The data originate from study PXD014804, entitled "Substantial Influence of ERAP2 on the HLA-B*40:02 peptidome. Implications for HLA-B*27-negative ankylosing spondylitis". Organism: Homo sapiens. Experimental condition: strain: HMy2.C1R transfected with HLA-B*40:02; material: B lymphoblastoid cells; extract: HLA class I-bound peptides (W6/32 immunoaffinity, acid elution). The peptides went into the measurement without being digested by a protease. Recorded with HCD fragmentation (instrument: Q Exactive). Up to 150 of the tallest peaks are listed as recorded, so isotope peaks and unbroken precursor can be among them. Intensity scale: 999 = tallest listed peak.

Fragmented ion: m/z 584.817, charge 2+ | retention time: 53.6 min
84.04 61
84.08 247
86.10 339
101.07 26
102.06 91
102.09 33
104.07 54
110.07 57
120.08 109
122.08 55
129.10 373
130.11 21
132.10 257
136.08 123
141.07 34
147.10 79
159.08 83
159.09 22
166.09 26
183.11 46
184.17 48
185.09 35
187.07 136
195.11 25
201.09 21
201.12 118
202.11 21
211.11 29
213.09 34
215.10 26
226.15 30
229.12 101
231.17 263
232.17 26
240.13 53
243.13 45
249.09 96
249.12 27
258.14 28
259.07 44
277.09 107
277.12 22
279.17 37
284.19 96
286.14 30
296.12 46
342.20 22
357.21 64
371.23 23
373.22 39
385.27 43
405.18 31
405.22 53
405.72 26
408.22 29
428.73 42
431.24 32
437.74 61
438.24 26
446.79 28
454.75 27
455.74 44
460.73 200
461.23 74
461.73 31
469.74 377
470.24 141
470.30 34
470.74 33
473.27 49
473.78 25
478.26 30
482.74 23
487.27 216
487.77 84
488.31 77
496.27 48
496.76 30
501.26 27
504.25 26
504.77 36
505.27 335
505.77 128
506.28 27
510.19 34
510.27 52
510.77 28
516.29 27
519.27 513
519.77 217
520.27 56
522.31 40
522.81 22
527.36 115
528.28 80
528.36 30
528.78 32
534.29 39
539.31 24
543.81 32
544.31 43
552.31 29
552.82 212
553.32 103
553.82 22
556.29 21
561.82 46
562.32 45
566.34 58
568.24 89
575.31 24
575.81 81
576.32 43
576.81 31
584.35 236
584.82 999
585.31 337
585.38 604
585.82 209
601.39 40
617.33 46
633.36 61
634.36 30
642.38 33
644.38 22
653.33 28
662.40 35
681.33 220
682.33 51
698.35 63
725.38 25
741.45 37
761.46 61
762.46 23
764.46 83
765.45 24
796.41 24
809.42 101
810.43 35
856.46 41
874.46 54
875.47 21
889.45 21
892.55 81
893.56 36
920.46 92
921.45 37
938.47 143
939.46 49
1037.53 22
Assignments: 84.04 imm. E-H2O, 84.08 imm. K-NH3, 86.10 imm. L/I, 102.06 imm. E, 132.10 y1, 136.08 imm. Y, 201.12 EV-CO internal, 211.11 EV-H2O internal, 213.09 b2-CH4SO, 229.12 EV internal, 231.17 y2, 232.17 y2 isotope, 240.13 EK-H2O internal, 249.09 a2, 258.14 EK internal, 259.07 b2-H2O, 277.09 b2, 342.20 y3-H2O, 357.21 KEV internal, 371.23 LKE internal, 405.18 b3, 405.22 b6++, 460.73 b7-H2O++, 461.23 b7-H2O++ isotope, 461.73 b7-H2O++ 2nd isotope, 469.74 b7++, 470.24 b7++ isotope, 470.30 y4-H2O, 470.74 b7++ 2nd isotope, 488.31 y4, 504.25 b4-CH4SO, 510.27 b8-H2O++, 510.77 b8-H2O++ isotope, 519.27 b8++, 519.77 b8++ isotope, 520.27 b8++ 2nd isotope, 534.29 EKYL internal, 552.82 p-CH4SO++, 553.32 p-CH4SO++ isotope, 568.24 b4, 575.81 p-H2O++, 576.32 p-H2O++ isotope, 584.82 p++, 601.39 y5, 617.33 b5-CH4SO, 653.33 a5, 681.33 b5, 682.33 b5 isotope, 764.46 y6, 765.45 y6 isotope, 809.42 b6, 810.43 b6 isotope, 874.46 b7-CH4SO, 875.47 b7-CH4SO isotope, 892.55 y7, 893.56 y7 isotope, 920.46 b7-H2O, 938.47 b7, 1037.53 b8
Possible peptides: {"M[Oxidation]EKYLKEVL": "99%"}
Modified residues: oxidation on M1
Molecular formula: C53H89N11O16S
Calculated monoisotopic mass: 1167.6209 Da
Explained intensity: 54%
Backbone bonds with an ion: 7 of 8
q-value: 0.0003
From protein: Choline kinase alpha (CHKA, P35790)
Position in protein: 253-261
Species: Homo sapiens
Precursor neutral mass: 1167.619 Da